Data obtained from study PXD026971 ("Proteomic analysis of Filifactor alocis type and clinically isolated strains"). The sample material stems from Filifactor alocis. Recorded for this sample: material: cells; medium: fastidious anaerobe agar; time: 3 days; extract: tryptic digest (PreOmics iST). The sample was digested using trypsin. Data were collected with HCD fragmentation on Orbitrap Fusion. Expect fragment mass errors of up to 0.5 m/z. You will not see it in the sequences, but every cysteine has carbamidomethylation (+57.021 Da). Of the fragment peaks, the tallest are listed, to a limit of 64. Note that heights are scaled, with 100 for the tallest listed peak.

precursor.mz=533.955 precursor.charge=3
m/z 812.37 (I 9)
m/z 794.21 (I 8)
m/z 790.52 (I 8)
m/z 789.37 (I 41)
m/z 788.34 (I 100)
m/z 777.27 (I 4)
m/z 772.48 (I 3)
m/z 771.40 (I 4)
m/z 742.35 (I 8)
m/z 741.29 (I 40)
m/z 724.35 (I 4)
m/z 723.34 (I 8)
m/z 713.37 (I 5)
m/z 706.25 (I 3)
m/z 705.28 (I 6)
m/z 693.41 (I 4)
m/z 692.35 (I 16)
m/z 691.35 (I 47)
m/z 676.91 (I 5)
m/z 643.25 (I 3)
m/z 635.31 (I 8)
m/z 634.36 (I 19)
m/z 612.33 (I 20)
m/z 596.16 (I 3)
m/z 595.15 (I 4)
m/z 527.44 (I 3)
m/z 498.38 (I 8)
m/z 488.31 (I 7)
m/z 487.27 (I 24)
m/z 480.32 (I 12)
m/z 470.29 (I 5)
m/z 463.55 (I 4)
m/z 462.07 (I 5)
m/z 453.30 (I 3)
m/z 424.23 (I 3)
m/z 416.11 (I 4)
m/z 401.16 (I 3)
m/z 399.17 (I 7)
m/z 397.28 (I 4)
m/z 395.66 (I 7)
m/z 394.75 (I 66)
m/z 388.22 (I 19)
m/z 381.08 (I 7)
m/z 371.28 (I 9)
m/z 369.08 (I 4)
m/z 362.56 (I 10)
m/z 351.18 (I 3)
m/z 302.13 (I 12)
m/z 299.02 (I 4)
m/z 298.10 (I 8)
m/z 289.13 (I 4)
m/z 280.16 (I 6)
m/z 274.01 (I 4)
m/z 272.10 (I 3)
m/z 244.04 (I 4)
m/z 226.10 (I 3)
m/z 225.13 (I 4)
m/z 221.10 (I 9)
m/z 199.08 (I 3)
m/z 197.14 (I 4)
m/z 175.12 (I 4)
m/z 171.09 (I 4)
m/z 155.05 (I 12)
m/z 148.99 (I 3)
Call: TPVTVNEAPGFVVNR (confidence 99%)
Mods: none
Elemental formula: C71H114N20O22
Calculated mass: 1598.8417 Da
Backbone bonds with an ion: 13 of 14
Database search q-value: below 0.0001
Source protein: 3-hydroxybutyryl-CoA dehydrogenase (HMPREF0389_00746, D6GPX3)
Species: Filifactor alocis
Measured neutral mass: 1598.843 Da
Order not fixed by the main ion series: T1-P2
Peaks accounted for:
m/z 812.37 (I 9) (b8)
m/z 794.21 (I 8) (none)
m/z 790.52 (I 8) (none)
m/z 789.37 (I 41) (y7 M+1)
m/z 788.34 (I 100) (y7)
m/z 777.27 (I 4) (none)
m/z 772.48 (I 3) (none)
m/z 771.40 (I 4) (none)
m/z 742.35 (I 8) (b7 M+1)
m/z 741.29 (I 40) (b7)
m/z 724.35 (I 4) (none)
m/z 723.34 (I 8) (b7-H2O)
m/z 713.37 (I 5) (none)
m/z 706.25 (I 3) (none)
m/z 705.28 (I 6) (none)
m/z 693.41 (I 4) (none)
m/z 692.35 (I 16) (y6 M+1)
m/z 691.35 (I 47) (y6)
m/z 676.91 (I 5) (none)
m/z 643.25 (I 3) (none)
m/z 635.31 (I 8) (y5 M+1)
m/z 634.36 (I 19) (y5)
m/z 612.33 (I 20) (b6)
m/z 596.16 (I 3) (none)
m/z 595.15 (I 4) (none)
m/z 527.44 (I 3) (none)
m/z 498.38 (I 8) (b5)
m/z 488.31 (I 7) (y4 M+1)
m/z 487.27 (I 24) (y4)
m/z 480.32 (I 12) (b5-H2O)
m/z 470.29 (I 5) (none)
m/z 463.55 (I 4) (none)
m/z 462.07 (I 5) (none)
m/z 453.30 (I 3) (none)
m/z 424.23 (I 3) (none)
m/z 416.11 (I 4) (none)
m/z 401.16 (I 3) (none)
m/z 399.17 (I 7) (b4)
m/z 397.28 (I 4) (none)
m/z 395.66 (I 7) (none)
m/z 394.75 (I 66) (y7^2)
m/z 388.22 (I 19) (y3)
m/z 381.08 (I 7) (none)
m/z 371.28 (I 9) (b7^2)
m/z 369.08 (I 4) (none)
m/z 362.56 (I 10) (none)
m/z 351.18 (I 3) (none)
m/z 302.13 (I 12) (none)
m/z 299.02 (I 4) (none)
m/z 298.10 (I 8) (b3)
m/z 289.13 (I 4) (y2)
m/z 280.16 (I 6) (b3-H2O)
m/z 274.01 (I 4) (none)
m/z 272.10 (I 3) (y2-NH3)
m/z 244.04 (I 4) (none)
m/z 226.10 (I 3) (none)
m/z 225.13 (I 4) (none)
m/z 221.10 (I 9) (none)
m/z 199.08 (I 3) (b2)
m/z 197.14 (I 4) (none)
m/z 175.12 (I 4) (y1)
m/z 171.09 (I 4) (a2)
m/z 155.05 (I 12) (none)
m/z 148.99 (I 3) (none)